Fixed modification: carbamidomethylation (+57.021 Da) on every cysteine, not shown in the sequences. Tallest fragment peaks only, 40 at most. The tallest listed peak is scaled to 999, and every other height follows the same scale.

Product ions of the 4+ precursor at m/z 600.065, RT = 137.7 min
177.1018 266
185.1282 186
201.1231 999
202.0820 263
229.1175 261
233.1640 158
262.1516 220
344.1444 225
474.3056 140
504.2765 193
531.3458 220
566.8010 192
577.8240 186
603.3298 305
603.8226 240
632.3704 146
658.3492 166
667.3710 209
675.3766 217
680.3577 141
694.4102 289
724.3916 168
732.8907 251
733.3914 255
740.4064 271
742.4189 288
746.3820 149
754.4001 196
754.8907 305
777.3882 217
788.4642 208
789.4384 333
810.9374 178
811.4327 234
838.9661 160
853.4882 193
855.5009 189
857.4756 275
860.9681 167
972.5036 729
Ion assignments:
* 262.1516 = y(2)+ +SR
* 474.3056 = y(4)+ +VL
* 740.4064 = y(6)+ +HE
* 853.4882 = y(7)+ +L
* 603.3298 = y(10)++ +SQH
* 667.3710 = y(11)++ +K
* 732.8907 = y(12)++ +M
* 789.4384 = y(13)++ +I
* 838.9661 = y(14)++ +V
* 724.3916 = y(12)-NH3++
* 733.3914 = y(12)++ isotope
Assignment: (carb)-LASNYEVIMKSQHLHEVLSR
Conf.: high
Next best: none found
Modifications: carbamylation on the N-terminus | Calculated mass: 2396.2271 Da | Explained intensity: 25% | Bonds covered: 9 of 19 | Measured neutral mass: 2396.231 Da | Order taken from the database: L1-E6, S11-H13, H15-E16, V17-L18, S19-R20

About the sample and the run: Sample origin: Homo sapiens. Recorded for this sample: strain: LoVo. Fragmentation method: HCD.